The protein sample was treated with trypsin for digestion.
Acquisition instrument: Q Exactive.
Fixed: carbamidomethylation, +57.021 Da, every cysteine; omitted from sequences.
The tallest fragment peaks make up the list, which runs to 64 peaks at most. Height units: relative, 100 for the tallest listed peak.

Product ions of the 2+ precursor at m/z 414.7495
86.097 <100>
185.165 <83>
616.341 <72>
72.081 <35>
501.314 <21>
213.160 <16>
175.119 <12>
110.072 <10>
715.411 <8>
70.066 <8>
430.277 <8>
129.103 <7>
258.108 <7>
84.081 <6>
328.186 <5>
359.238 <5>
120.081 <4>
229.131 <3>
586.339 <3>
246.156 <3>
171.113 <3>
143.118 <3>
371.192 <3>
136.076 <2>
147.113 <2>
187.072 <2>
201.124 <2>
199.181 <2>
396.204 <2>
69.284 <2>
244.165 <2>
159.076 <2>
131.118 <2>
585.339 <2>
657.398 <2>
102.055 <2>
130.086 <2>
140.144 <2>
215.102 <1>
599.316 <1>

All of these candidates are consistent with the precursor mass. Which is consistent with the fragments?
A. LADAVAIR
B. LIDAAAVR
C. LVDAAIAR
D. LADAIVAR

C, sequence LVDAAIAR.

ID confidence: 0.99
Interpreted peaks: Imm-V = 72.081, Imm-L/I = 86.097, DA-CO internal = 159.076, y1 = 175.119, a2 = 185.165, DA internal = 187.072, b2 = 213.160, VD internal = 215.102, y2-NH3 = 229.131, y2 = 246.156, DAA internal = 258.108, b3 = 328.186, y3 = 359.238, DAAI internal = 371.192, y4 = 430.277, y5 = 501.314, y6-NH3 = 599.316, y6 = 616.341, y7 = 715.411